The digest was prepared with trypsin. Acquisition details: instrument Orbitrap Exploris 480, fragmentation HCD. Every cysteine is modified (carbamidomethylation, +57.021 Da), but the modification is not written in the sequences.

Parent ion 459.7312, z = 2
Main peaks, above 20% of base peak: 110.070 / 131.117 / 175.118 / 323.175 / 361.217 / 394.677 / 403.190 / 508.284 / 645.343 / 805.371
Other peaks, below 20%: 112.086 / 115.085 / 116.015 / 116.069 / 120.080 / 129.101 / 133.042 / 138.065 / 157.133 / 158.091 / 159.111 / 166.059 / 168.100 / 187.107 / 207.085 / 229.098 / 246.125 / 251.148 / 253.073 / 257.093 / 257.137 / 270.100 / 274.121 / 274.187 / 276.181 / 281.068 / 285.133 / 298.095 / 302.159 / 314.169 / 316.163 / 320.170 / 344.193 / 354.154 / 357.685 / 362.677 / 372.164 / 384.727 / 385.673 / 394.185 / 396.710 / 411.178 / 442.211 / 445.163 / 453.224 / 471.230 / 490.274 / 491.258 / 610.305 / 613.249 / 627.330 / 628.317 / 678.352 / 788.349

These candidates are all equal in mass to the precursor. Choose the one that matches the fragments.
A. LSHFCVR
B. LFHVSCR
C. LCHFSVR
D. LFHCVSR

(C)

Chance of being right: 99%
Fragment ions:
- 110.070: imm(H)
- 112.086: imm(R-17)
- 120.080: imm(F)
- 133.042: imm(C(cam))
- 158.091: y1-17
- 159.111: internal-SV-28
- 175.118: y1
- 187.107: internal-SV
- 246.125: a2
- 257.137: internal-HF-28
- 270.100: internal-CH-28
- 274.121: b2
- 274.187: y2
- 285.133: internal-HF
- 298.095: internal-CH
- 314.169: y5-18^2
- 323.175: y5^2
- 344.193: y3-17
- 354.154: internal-HFS-18
- 361.217: y3
- 372.164: internal-HFS
- 394.185: y6-18^2
- 394.677: y6-17^2
- 403.190: y6^2
- 411.178: b3
- 445.163: internal-CHF
- 471.230: internal-HFSV
- 490.274: y4-18
- 491.258: y4-17
- 508.284: y4
- 627.330: y5-18
- 628.317: y5-17
- 645.343: y5
- 788.349: y6-17
- 805.371: y6